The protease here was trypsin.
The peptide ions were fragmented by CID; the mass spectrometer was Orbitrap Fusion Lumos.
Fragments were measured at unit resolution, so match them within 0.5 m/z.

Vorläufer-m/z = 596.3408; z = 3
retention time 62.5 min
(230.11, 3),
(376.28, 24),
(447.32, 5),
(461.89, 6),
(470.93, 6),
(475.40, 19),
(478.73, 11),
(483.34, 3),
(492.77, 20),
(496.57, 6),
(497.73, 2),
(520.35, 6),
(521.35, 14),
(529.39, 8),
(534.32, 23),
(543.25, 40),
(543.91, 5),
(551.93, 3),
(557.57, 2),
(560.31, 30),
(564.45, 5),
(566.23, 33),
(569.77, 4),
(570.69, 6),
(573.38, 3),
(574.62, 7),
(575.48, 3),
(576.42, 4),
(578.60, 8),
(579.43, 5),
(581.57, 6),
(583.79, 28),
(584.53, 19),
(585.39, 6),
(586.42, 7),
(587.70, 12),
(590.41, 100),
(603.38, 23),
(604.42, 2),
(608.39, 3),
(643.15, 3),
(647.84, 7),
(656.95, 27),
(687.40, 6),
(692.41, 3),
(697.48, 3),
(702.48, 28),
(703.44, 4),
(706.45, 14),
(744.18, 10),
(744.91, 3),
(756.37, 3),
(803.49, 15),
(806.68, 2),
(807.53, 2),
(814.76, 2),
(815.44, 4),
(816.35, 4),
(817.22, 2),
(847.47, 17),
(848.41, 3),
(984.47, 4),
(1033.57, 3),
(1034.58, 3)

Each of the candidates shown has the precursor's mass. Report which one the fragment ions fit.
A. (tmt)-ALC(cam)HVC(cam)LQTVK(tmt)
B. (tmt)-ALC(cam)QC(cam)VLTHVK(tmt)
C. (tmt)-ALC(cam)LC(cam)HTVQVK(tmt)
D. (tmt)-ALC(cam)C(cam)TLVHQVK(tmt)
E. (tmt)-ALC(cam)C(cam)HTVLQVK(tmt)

C

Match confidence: 0.99
Annotation: y1 at 376.28; y6 2+ at 470.93; y2 at 475.40; b6 2+ at 492.77; b7-H2O 2+ at 534.32; b7 2+ at 543.25; b8-H2O 2+ at 583.79; y3-NH3 at 586.42; precursor-H2O 3+ at 590.41; y3 at 603.38; y3 isotope at 604.42; b9 2+ at 656.95; y4 at 702.48; y4 isotope at 703.44; b10 2+ at 706.45; y10 2+ at 744.18; y5 at 803.49; b5 at 847.47; b5 isotope at 848.41; b6 at 984.47